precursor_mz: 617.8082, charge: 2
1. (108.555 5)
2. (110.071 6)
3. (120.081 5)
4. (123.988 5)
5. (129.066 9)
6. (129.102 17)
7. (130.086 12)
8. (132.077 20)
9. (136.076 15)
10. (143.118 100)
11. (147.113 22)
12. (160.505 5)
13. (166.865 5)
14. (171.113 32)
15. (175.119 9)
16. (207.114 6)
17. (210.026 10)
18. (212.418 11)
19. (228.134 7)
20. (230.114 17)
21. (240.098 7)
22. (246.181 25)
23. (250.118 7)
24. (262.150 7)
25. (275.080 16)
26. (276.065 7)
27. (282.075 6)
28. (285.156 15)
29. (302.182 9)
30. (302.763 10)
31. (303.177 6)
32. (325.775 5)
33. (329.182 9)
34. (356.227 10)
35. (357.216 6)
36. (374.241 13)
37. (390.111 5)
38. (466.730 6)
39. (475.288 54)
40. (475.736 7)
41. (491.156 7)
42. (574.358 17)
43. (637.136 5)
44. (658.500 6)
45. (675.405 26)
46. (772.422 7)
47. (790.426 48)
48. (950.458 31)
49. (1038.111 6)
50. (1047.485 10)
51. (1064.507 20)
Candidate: GLNC(+57.02)DTVTQVK
Match confidence: 0.99
Modified residues: carbamidomethylation on C4; Mass error: -0.4 ppm; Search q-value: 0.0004; Measured neutral mass: 1233.602 Da; Stretches of unproven order: G1-L2
Assignments: {"147.113": "y1", "246.181": "y2", "374.241": "y3", "475.288": "y4", "574.358": "y5", "675.405": "y6", "790.426": "y7", "950.458": "y8", "475.736": "y8++", "1064.507": "y9", "171.113": "b2", "285.156": "b3", "129.102": "y1-H2O", "130.086": "y1-NH3", "356.227": "y3-H2O", "357.216": "y3-NH3", "772.422": "y7-H2O", "466.730": "y8-H2O++", "1047.485": "y9-NH3", "143.118": "a2", "228.134": "internal LN", "230.114": "internal TQ", "275.080": "internal NC(+57.02)", "276.065": "internal C(+57.02)D", "329.182": "internal VTQ", "390.111": "internal NC(+57.02)D", "491.156": "internal NC(+57.02)DT"}

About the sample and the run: Species in the dataset: Mus musculus and Rattus norvegicus. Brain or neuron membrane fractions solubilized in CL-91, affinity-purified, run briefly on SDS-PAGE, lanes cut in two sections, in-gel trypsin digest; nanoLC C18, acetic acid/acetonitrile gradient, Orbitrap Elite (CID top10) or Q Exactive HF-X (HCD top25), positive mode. Proteolysis was carried out with trypsin.